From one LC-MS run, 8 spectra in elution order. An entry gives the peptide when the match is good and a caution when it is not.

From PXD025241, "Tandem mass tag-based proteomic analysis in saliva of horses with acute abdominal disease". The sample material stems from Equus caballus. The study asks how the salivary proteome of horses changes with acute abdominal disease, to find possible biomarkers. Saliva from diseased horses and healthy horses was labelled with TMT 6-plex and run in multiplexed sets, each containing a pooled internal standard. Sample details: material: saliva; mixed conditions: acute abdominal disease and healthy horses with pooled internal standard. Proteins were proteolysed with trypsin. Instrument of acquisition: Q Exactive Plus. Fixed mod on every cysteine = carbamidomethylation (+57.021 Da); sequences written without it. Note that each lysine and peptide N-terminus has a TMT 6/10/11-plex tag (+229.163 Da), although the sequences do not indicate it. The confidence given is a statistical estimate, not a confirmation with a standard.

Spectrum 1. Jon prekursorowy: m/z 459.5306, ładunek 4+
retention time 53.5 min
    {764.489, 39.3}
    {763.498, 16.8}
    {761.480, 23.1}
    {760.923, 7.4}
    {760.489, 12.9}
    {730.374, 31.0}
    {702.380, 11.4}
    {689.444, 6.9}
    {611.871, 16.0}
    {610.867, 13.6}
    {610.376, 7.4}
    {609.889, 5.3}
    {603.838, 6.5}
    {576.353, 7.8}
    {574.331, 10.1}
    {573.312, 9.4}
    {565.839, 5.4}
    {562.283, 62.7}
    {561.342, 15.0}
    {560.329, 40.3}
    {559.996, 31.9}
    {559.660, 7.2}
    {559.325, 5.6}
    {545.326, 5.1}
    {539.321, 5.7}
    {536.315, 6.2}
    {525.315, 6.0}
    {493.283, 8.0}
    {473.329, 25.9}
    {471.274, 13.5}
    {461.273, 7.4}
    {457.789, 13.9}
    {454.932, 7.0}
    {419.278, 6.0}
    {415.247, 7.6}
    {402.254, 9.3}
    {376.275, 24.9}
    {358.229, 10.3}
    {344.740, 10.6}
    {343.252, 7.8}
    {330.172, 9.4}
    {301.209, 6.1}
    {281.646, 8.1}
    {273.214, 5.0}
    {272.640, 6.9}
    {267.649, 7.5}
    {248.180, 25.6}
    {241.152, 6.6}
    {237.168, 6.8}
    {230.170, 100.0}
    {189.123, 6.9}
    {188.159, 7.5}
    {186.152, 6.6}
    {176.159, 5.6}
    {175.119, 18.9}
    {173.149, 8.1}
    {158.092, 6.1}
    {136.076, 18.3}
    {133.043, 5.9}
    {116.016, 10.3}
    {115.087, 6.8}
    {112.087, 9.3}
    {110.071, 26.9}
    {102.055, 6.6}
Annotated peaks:
102.06: imm. E
112.09: imm. R-NH3
136.08: imm. Y
230.17: whole tag
237.17: y2++
344.74: b2++
376.28: y1
454.93: b7+++
457.79: b4++
461.27: y5++
473.33: y2
539.32: b5++
603.84: b6++
Best hit: TKPEYERPK (confidence 80%); anything else (confidence 20%)

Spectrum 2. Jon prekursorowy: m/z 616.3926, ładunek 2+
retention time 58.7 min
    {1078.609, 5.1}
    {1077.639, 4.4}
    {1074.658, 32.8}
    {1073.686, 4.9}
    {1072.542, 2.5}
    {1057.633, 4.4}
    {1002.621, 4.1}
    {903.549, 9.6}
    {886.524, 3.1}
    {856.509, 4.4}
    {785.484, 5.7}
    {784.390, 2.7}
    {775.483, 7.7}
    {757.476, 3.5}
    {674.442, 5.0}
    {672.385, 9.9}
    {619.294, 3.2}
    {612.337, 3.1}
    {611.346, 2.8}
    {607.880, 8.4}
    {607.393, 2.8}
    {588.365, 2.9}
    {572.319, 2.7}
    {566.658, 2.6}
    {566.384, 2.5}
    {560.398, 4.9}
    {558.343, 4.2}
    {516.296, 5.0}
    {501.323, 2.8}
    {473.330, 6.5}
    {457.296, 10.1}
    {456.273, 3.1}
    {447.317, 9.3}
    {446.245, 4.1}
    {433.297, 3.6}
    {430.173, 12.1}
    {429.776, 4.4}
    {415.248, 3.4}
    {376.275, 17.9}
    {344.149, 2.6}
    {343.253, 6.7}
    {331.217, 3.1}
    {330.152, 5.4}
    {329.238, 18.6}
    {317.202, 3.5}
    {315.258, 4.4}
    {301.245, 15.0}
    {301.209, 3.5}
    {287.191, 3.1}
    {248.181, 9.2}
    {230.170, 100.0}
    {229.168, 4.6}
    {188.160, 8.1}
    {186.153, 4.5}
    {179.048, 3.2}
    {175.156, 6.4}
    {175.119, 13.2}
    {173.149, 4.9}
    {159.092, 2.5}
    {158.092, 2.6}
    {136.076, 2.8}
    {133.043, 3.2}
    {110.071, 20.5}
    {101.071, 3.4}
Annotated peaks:
101.07: imm. Q
230.17: whole tag
301.25: a1
329.24: b1
376.28: y1
447.32: y2
457.30: b2
558.34: b3
560.40: y3
607.39: precursor-H2O++
607.88: precursor-NH3++
672.39: b4
674.44: y4
757.48: y5-H2O
775.48: y5
785.48: b5
856.51: b6
886.52: y6-NH3
903.55: y6
Best hit: VQTNLAK (confidence 99%)
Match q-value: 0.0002

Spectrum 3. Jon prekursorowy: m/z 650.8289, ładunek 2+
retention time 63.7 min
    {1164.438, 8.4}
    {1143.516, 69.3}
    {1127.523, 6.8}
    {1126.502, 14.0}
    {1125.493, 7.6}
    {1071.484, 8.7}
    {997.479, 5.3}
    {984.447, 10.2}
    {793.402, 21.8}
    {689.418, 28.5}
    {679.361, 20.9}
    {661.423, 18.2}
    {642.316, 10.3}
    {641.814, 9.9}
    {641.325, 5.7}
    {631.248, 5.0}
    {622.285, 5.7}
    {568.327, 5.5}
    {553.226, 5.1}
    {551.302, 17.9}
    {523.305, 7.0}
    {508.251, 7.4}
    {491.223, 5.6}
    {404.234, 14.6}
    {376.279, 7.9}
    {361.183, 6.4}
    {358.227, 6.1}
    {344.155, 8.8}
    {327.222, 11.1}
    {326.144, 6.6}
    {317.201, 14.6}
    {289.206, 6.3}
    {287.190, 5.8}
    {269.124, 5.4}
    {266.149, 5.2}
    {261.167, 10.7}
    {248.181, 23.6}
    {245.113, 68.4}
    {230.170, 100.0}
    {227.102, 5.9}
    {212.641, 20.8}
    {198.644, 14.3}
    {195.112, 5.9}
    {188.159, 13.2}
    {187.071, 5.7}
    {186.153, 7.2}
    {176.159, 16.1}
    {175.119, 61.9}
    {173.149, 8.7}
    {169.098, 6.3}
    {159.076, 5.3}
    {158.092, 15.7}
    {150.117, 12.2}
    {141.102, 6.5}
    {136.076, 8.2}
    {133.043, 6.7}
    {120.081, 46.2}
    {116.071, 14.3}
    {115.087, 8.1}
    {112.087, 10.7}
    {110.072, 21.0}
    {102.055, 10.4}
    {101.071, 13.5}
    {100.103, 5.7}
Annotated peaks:
101.07: imm. Q
102.06: imm. E
112.09: imm. R-NH3
120.08: imm. F
158.09: y1-NH3
175.12: y1
230.17: whole tag
289.21: a1
317.20: b1
344.16: y3-NH3
361.18: y3
404.23: b2
491.22: y4-NH3
508.25: y4
523.31: a3
551.30: b3
642.32: precursor-NH3++
679.36: b4
793.40: b5
984.45: y8
Best hit: SSFQNFGER (confidence 99%)
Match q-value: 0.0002 | Termini: one end was not made by the enzyme

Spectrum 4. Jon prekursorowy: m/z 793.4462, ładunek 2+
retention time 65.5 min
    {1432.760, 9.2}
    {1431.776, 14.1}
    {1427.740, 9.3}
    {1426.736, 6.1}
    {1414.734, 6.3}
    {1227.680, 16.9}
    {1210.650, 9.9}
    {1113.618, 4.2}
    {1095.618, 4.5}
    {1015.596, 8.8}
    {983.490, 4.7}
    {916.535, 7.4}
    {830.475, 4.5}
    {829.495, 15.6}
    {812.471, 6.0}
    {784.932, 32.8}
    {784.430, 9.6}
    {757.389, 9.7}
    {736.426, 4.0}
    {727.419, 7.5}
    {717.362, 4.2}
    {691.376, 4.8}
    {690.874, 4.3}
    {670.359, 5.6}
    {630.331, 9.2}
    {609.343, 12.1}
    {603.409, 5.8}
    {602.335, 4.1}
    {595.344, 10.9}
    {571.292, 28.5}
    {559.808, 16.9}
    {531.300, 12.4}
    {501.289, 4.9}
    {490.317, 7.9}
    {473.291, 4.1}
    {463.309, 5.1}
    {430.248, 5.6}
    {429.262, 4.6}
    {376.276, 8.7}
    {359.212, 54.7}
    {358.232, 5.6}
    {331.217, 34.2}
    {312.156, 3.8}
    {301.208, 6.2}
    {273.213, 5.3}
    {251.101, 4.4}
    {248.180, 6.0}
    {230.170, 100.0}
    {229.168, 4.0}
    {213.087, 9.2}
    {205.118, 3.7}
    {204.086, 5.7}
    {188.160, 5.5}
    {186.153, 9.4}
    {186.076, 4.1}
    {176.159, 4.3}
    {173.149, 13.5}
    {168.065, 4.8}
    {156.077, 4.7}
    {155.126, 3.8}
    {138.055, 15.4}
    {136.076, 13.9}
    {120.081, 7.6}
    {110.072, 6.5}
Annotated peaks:
230.17: whole tag
312.16: int(PDV)
331.22: a1
359.21: b1
473.29: y2-NH3
490.32: y2
571.29: b3
603.41: y3
670.36: b4
727.42: b9++
757.39: b5
784.43: precursor-H2O++
784.93: precursor-NH3++
812.47: y5-NH3
829.50: y5
916.54: y6
983.49: b7
1015.60: y7
1210.65: y9-NH3
1227.68: y9
Best hit: EPDVSPELKN (confidence 99%)
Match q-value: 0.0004 | Termini: one end was not made by the enzyme

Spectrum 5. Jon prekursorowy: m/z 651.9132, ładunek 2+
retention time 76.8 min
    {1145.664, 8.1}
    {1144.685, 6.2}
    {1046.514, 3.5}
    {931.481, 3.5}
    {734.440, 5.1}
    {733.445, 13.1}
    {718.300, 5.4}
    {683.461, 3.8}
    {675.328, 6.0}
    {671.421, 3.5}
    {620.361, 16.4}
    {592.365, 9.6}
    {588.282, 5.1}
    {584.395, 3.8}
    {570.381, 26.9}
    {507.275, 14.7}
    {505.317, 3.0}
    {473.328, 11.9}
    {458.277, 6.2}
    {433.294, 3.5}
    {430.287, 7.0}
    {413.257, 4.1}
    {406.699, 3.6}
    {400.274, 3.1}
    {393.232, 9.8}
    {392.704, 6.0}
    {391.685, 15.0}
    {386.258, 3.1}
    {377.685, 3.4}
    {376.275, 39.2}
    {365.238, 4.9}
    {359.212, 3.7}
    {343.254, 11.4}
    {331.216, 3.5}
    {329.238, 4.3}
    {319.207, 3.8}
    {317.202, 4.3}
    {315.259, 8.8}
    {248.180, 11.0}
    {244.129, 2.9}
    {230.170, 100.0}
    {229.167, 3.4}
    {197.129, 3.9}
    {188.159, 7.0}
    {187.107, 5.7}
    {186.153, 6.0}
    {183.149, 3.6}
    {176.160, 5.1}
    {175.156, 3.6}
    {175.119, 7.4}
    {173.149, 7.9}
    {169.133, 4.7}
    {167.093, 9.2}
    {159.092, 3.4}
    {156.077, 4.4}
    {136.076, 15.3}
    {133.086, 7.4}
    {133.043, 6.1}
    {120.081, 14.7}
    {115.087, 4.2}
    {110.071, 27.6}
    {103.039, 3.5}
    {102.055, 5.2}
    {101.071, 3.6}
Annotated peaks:
136.08: imm. Y
230.17: whole tag
365.24: a1
376.28: y1
393.23: b1
473.33: y2
507.28: b2
570.38: y3
592.37: a3
620.36: b3
683.46: y4
733.45: b4
Best hit: YNILPPK (confidence 99%)
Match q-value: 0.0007

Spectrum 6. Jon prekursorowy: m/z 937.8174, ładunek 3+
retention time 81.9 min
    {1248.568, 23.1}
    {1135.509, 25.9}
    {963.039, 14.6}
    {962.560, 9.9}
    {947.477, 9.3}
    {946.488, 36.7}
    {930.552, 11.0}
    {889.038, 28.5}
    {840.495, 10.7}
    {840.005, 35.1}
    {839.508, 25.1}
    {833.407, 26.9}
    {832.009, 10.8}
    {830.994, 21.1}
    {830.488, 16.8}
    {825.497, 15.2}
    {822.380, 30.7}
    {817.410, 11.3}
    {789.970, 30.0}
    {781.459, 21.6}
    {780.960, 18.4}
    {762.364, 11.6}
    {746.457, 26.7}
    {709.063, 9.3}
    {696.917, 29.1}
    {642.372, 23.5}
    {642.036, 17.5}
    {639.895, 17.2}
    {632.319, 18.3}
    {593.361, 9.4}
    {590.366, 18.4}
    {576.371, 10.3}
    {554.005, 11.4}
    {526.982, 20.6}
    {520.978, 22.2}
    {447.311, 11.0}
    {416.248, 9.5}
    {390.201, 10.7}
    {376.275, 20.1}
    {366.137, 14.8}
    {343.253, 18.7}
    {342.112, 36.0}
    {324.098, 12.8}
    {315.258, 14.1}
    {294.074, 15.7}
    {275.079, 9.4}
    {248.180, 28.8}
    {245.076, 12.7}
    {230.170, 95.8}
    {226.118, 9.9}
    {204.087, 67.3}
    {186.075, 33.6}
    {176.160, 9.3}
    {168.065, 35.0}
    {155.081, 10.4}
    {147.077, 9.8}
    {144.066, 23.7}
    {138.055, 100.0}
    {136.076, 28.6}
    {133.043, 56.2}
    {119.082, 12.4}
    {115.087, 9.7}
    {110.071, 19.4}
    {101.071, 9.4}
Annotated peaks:
110.07: imm. H
133.04: imm. C(cam)
136.08: imm. Y
230.17: whole tag
315.26: a1
324.10: y2-H2O
342.11: y2
343.25: b1
590.37: b7++
639.90: b8++
696.92: b9++
746.46: b10++
780.96: b11-H2O++
781.46: b11-NH3++
789.97: b11++
830.49: b12-H2O++
830.99: b12-NH3++
839.51: b12++
840.01: b12++ M+1
889.04: b13++
962.56: b14++
Best hit: LSGKPTHVNVSVVM[+15.9949]AEADGTCY with an M+2 precursor (confidence 90%)
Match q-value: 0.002

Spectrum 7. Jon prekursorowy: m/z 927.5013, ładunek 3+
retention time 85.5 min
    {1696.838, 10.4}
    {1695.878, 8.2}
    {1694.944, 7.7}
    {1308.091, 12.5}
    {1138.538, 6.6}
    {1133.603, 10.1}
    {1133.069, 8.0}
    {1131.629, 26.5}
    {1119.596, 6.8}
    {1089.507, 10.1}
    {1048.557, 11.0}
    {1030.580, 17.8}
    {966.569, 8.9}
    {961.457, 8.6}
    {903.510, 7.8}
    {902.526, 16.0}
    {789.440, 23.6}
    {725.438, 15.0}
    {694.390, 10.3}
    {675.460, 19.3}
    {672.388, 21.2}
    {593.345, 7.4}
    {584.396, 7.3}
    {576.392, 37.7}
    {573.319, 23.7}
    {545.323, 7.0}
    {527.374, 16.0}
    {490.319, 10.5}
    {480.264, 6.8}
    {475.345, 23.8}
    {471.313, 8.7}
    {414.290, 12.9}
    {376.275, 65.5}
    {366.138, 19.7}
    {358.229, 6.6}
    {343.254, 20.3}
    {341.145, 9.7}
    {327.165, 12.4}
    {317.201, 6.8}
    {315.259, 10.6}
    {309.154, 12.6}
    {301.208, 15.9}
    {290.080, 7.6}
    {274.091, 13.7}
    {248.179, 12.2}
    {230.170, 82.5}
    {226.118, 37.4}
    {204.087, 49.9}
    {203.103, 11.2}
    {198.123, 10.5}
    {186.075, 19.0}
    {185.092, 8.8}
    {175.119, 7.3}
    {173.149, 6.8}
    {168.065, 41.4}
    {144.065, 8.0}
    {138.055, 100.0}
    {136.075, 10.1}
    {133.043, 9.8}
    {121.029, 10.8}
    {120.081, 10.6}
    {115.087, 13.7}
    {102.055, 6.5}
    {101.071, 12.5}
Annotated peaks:
101.07: imm. Q
102.06: imm. E
230.17: whole tag
301.21: b1
309.15: int(QTP-H2O)
327.17: int(QTP)
376.28: y1
414.29: b2
475.35: y2
527.37: b3
576.39: y3
675.46: y4
725.44: b5-CH4SO
789.44: b5
902.53: b6
1030.58: b7
1119.60: y8
1131.63: b8
Best hit: AIIM[+15.9949]DLQTPQTTTADEEVTVK with an M+2 precursor (confidence 98%)
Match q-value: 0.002

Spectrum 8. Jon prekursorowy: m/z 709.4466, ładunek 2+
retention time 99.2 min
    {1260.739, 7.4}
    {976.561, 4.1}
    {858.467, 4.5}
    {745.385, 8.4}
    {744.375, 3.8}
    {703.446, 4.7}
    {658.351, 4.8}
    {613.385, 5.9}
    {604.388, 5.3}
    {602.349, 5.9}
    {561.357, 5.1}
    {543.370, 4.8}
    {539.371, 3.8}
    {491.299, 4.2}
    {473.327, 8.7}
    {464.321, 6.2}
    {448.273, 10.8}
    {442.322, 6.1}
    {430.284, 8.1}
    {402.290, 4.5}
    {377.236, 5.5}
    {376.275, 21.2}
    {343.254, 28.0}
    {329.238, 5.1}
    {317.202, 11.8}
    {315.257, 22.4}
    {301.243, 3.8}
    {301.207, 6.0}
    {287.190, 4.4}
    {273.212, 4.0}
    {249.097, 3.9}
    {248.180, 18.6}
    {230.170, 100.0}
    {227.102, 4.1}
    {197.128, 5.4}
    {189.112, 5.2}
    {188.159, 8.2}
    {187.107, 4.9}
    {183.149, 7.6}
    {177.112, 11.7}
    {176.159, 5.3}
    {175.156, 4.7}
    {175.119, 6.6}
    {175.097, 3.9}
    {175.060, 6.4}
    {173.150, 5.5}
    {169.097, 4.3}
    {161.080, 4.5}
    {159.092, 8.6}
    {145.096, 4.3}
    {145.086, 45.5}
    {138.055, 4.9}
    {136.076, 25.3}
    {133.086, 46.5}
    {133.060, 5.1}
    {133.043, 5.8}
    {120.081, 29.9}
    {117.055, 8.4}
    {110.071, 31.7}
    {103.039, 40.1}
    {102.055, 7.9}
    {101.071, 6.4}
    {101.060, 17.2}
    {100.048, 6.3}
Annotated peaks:
133.04: imm. C(cam)
230.17: whole tag
315.26: a1
343.25: b1
376.28: y1
442.32: b2
491.30: y2
602.35: b3
604.39: y3
703.45: y4
976.56: y6
Best hit: IVCLVLDK (confidence 85%); anything else (confidence 15%)
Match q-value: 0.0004